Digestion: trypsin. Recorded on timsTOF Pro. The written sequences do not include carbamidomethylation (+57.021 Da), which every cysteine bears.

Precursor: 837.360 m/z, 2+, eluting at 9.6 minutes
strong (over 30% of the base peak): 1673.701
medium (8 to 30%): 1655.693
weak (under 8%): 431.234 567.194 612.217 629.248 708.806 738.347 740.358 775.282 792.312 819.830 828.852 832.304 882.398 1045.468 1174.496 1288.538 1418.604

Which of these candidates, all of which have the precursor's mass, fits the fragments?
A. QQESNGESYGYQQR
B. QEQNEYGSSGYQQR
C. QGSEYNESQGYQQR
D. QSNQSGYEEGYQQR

Option B, QEQNEYGSSGYQQR.

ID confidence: 99%
Assigned peaks: {"y3": 431.234, "b5-NH3": 612.217, "b5": 629.248, "y12 2+": 708.806, "y6": 738.347, "b6-NH3": 775.282, "b6": 792.312, "parent-NH3 2+": 828.852, "b7-NH3": 832.304, "y8": 882.398, "y9": 1045.468, "y10": 1174.496, "y11": 1288.538, "parent": 1673.701}